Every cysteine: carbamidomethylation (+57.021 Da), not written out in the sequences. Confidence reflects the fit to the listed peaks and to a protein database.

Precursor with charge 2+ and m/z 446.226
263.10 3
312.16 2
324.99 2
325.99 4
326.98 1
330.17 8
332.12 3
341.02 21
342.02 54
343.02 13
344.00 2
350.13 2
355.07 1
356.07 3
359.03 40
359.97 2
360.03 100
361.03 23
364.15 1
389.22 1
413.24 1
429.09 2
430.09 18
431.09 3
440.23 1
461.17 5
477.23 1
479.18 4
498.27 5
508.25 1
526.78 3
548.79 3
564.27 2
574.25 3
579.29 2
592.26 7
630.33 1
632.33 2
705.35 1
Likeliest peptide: DFSELLAP, likely, 75% or none of these, long shot, 25%
Neutral mass: 890.437 Da
Interpreted peaks: b5 at 592.26, b4-H2O at 461.17, b4 at 479.18, b5-H2O at 574.25, b2 at 263.10, b3-H2O at 332.12, b3 at 350.13, a5 at 564.27, b6 at 705.35

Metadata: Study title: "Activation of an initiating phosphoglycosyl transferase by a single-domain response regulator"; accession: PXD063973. Species of origin: Myxococcus xanthus DK 1622. Conditions of this sample: strain: DK1622 background; material: cells. The proteins underwent trypsin digestion. Fragmentation was carried out by HCD, with Orbitrap Exploris 480 as the instrument.